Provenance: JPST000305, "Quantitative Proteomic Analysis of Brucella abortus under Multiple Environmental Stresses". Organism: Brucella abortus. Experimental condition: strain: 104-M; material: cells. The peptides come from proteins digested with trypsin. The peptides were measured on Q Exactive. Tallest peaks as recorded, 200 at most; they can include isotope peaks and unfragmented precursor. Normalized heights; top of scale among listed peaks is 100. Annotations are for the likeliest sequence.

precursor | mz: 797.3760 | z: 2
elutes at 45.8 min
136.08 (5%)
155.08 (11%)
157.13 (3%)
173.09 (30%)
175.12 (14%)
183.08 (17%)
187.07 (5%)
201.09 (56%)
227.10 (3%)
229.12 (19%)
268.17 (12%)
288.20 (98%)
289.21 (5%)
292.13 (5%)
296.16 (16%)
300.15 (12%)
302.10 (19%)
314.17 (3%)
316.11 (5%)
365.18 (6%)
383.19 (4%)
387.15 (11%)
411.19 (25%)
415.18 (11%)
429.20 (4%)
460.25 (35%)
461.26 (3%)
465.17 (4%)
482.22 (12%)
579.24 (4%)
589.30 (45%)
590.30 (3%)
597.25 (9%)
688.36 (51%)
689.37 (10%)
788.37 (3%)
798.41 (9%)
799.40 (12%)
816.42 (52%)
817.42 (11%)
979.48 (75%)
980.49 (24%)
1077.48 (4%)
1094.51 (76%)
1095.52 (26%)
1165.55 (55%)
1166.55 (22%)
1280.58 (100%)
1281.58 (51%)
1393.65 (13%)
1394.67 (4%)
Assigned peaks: 175.12 y1 +R, 288.20 y2 +L, 460.25 y4 +GD, 589.30 y5 +E, 688.36 y6 +V, 816.42 y7 +Q, 979.48 y8 +Y, 1094.51 y9 +D, 1165.55 y10 +A, 1280.58 y11 +D, 201.09 b2 +EA, 314.17 b3 +I, 429.20 b4 +D, 799.40 y7-NH3, 1077.48 y9-NH3, 183.08 b2-H2O, 296.16 b3-H2O, 411.19 b4-H2O, 482.22 b5-H2O, 597.25 b6-H2O, 173.09 a2, 788.37 precursor-H2O++, 187.07 int DA, 229.12 int ID, 292.13 int YQ, 300.15 int AID, 302.10 int DAD, 415.18 int IDAD, 465.17 int DADY, 136.08 imm. Y, 289.21 y2 isotope, 461.26 y4 isotope, 590.30 y5 isotope, 689.37 y6 isotope, 817.42 y7 isotope, 1095.52 y9 isotope, 1166.55 y10 isotope, 1281.58 y11 isotope
First choice: EAIDADYQVEGDLR (confident)
Elemental formula: C67H104N18O27
Error: +3.5 ppm
Matched intensity: 90%
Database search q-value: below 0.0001
Protein match: Small ribosomal subunit protein uS13 (rpsM, Q57CT0)
Position in protein: 58-71
Species: Brucella abortus
Observed mass: 1592.737 Da
Residues the ladder does not order: E1-A2, G11-D12